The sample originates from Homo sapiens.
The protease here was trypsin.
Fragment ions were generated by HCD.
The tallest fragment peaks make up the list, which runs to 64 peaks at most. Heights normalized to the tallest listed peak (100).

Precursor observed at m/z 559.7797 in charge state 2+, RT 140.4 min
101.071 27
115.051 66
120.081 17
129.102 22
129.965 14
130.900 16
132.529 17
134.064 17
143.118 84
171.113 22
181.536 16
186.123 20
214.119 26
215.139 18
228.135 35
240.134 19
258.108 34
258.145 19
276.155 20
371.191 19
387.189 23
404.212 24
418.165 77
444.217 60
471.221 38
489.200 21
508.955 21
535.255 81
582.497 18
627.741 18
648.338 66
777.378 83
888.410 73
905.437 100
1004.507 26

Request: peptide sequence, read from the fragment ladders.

Charge 2+ and m/z 559.7797 put the neutral mass of the precursor at 1117.545 Da.

y series read C-terminus first; origin at water plus a proton (19.018):
y2 276.155: +257.137 = possibly E + K, or R + T (order not shown)
y3 404.212: +128.057 = Q
y4 535.255: +131.043 = M
y5 648.338: +113.083 = L/I
y6 777.378: +129.040 = E
y7 905.437: +128.059 = Q
y8 1004.507: +99.070 = V
Subtract the last y ion from the whole peptide (MH+): 114.05 = perhaps N, or G + G

b ions read from the N-terminal end; the starting point is a proton (1.007):
b 115.051: +114.044 = perhaps N, or G + G
b 214.119: +99.068 = V
b 471.221: +257.102 = possibly A + W, or C(+57.02) + P, or E + Q (order not shown)

Putting the steps together: {114.044}VQELMQ{257.137}. This is not a full sequence. Read L as L or I.

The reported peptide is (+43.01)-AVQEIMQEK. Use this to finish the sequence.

114.044 Da is (+43.01)-A, whose residues add up to 114.043.
257.137 Da is EK, whose residues add up to 257.138.
The whole peptide comes to 1117.544 Da, against 1117.545 measured.

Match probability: 99%
Annotated peaks: imm Q at 101.071; b1 at 115.051; y1-H2O at 129.102; a2 at 186.123; b2 at 214.119; int. VQ at 228.135; int. QE at 258.108; y2-H2O at 258.145; y2 at 276.155; int. QEI at 371.191; y3-NH3 at 387.189; y3 at 404.212; y7-H2O++ at 444.217; b4 at 471.221; y4 at 535.255; y5 at 648.338; y6 at 777.378; y7-NH3 at 888.410; y7 at 905.437; y8 at 1004.507